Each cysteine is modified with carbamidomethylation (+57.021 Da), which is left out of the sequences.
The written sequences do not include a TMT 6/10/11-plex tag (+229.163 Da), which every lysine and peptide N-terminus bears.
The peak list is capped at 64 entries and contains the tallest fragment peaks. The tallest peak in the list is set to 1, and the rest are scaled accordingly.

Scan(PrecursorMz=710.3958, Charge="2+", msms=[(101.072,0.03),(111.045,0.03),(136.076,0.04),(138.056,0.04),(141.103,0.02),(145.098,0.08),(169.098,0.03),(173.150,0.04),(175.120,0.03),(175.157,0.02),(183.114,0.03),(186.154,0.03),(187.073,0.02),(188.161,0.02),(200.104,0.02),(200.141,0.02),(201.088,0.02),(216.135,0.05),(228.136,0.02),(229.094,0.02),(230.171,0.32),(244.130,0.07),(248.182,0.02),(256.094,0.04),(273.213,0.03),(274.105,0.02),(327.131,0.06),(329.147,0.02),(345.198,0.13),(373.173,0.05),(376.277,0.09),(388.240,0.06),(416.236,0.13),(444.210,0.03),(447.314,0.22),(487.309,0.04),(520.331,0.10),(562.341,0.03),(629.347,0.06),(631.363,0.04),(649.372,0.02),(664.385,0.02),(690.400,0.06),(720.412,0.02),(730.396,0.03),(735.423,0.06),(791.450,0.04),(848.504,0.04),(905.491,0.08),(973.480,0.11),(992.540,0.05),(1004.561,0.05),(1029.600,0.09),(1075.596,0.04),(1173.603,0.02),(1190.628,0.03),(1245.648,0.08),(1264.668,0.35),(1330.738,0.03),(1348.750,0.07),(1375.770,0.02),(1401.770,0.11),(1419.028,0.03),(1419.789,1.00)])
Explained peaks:
447.314,y2
562.341,y3
690.400,y5
791.450,y6
905.491,y7
1004.561,y8
1075.596,y9
345.198,b1
416.236,b2
629.347,b4
730.396,b5
973.480,b8
1330.738,b9
388.240,a2
487.309,a3
1419.789,parent
230.171,intact tag
Rank 1: DAVNTGADKA (secure)
Modified residues: only the fixed ones
Matched intensity: 53%
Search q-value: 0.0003
Observed mass: 1418.777 Da
Termini: one end was not made by the enzyme
Residues the ladder does not order: G6-A7

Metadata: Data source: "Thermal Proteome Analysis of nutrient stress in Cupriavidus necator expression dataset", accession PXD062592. Sample: Cupriavidus necator H16. Cleaved with trypsin. The instrument was Q Exactive. The software merged each recognised isotope cluster into one peak at charge 1.